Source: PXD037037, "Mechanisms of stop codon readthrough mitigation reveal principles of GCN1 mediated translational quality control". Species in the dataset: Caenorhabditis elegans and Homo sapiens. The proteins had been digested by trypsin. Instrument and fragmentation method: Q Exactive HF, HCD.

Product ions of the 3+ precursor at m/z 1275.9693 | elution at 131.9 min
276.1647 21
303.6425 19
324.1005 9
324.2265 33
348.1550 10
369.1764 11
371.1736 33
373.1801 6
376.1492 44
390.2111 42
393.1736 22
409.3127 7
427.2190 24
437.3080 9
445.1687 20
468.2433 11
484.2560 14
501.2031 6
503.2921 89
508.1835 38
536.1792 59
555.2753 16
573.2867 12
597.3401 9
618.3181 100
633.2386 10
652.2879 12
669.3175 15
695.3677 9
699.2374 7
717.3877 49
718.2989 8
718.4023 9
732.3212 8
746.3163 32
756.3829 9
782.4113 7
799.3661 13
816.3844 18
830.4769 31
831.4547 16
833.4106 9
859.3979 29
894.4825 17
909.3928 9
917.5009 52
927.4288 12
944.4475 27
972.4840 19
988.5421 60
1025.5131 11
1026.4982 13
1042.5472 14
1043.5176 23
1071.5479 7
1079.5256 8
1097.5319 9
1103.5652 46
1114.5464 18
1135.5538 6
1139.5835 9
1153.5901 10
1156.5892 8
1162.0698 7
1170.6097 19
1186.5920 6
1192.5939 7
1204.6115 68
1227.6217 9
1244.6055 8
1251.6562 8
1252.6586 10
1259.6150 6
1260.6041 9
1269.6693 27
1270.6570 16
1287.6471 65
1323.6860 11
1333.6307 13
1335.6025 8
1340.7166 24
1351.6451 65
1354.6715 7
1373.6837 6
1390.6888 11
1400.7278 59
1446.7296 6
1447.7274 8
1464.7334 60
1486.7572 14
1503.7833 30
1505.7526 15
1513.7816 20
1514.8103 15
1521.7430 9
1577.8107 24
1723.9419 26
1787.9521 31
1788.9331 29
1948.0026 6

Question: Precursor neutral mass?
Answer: From (m/z − 1.00728) × 3 we get 3824.886 Da.

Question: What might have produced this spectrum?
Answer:
#1 LLPTLDQNFQVAYPDYC[Carbamidomethyl]PLLIM[Oxidation]TDASLVDLNTR, probability 99%

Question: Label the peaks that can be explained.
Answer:
mz,ion
276.16,y2
324.10,int YC[Carbamidomethyl]
324.23,b3
371.17,int C[Carbamidomethyl]PL
373.18,y3-NH3
376.15,int YPD
390.21,y3
427.22,int PTLD
437.31,int PLLI
484.26,int C[Carbamidomethyl]PLL
503.29,y4
536.18,int PDYC[Carbamidomethyl]
555.28,int PTLDQ
618.32,y5
669.32,int PTLDQN
717.39,y6
746.32,int PDYC[Carbamidomethyl]PL
830.48,y7
894.48,y16²⁺
917.50,y8
988.54,y9
1042.55,b9
1103.57,y10
1153.59,b10-NH3
1162.07,y20²⁺
1170.61,b10
1186.59,y11-H2O
1204.61,y11
1251.66,b11-H2O
1252.66,b11-NH3
1269.67,b11
1287.65,y12-CH4SO
1323.69,b12-NH3
1333.63,y12-H2O
1340.72,b12
1351.65,y12
1400.73,y13-CH4SO
1446.73,y13-H2O
1447.73,y13-H2O 13C
1464.73,y13
1486.76,b13-NH3
1503.78,b13
1577.81,y14
1787.95,y16
1948.00,y17

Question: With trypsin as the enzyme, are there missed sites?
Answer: None present.

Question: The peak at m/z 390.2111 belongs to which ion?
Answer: m/z 390.2111: y3, the last 3 residues (NTR), charge 1+.

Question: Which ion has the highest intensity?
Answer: You are looking at y5 at m/z 618.3181, which corresponds to the last 5 residues (DLNTR), charge 1+.

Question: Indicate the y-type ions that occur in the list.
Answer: y2, y3, y4, y5, y6, y7, y8, y9, y10, y11, y12, y13, y14, y16, y17 and y20.